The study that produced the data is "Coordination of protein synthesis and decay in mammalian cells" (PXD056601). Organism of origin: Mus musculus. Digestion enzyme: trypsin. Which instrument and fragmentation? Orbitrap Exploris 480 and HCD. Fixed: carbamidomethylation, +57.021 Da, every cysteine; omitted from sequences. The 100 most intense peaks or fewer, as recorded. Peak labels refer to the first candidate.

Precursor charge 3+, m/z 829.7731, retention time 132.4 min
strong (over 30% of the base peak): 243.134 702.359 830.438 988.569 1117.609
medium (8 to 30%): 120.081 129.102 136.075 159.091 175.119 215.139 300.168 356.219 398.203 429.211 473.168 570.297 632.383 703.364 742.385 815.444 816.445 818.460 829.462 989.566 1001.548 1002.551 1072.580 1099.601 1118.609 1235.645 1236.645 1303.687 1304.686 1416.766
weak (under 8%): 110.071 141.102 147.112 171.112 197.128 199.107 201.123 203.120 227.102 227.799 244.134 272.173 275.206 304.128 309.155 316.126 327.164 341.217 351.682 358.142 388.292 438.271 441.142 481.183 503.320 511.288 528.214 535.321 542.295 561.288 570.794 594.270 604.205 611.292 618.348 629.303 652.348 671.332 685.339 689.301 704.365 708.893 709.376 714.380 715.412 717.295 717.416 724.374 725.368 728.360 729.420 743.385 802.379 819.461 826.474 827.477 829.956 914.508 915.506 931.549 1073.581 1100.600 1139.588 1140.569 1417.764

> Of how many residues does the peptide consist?
Its length is 22 residues.

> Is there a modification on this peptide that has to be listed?
No modifications to list.

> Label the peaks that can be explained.
Imm-Y 136.075
Imm-W 159.091
y1 175.119
internal PTQ-H2O 309.155
internal PTQ 327.164
y6^2 351.682
internal PTQA 398.203
internal PTQAI 511.288
b5-H2O 611.292
b5 629.303
y6-NH3 685.339
y6 702.359
y6 iso1 703.364
y6 iso2 704.365
b6-H2O 724.374
b6-NH3 725.368
b6 742.385
b6 iso1 743.385
y7 815.444
y7 iso1 816.445
y8 914.508
y8 iso1 915.506
y9 1001.548
y9 iso1 1002.551
y10 1072.580
y10 iso1 1073.581
b10 1139.588
y11 1235.645
y11 iso1 1236.645

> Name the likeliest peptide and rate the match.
{"QNWSLLPTQAIYASVLPGELMR": "firm, 99%"}

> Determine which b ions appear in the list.
b5, b6 and b10.

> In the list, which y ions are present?
y1, y6, y7, y8, y9, y10 and y11.